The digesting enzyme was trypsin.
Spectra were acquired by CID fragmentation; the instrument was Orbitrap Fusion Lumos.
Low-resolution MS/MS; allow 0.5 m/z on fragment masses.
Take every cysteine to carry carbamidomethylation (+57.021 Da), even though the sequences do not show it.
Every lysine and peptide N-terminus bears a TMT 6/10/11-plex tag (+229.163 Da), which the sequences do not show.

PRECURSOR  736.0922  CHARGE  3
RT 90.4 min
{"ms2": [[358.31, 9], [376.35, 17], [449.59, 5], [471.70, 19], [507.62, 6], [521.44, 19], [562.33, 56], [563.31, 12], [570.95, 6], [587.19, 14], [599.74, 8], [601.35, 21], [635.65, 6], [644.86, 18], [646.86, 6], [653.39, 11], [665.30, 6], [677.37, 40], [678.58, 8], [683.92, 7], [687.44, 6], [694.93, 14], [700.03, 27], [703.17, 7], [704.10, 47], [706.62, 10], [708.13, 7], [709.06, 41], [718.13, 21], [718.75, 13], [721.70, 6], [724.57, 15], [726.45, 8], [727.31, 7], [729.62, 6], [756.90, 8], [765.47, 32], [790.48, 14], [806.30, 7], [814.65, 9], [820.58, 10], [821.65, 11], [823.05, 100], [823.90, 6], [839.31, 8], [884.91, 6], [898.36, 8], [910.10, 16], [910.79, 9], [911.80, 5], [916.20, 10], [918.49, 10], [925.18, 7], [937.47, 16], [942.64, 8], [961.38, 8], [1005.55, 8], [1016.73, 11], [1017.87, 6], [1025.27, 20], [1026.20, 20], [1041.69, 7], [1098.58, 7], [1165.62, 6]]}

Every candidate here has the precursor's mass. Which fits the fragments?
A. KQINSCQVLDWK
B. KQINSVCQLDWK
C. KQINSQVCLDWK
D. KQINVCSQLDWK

Option: D; peptide: KQINVCSQLDWK. How many b and y ions match? 13 for A, 14 for B, 12 for C and 19 for D.

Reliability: confident
Marked peaks:
b2++ or y1-H2O 358.31
y1 376.35
b4++ 471.70
b5++ 521.44
y2 562.33
y2 iso1 563.31
b6++ 601.35
b7++ 644.86
y3 677.37
a2 687.44
b8-H2O++ 700.03
b8++ 709.06
b9-NH3++ or b9-H2O++ 756.90
b9++ 765.47
y4 790.48
b10++ 823.05
b11++ 916.20
y5 918.49
b4 942.64
y6 1005.55
b5 1041.69
y7 1165.62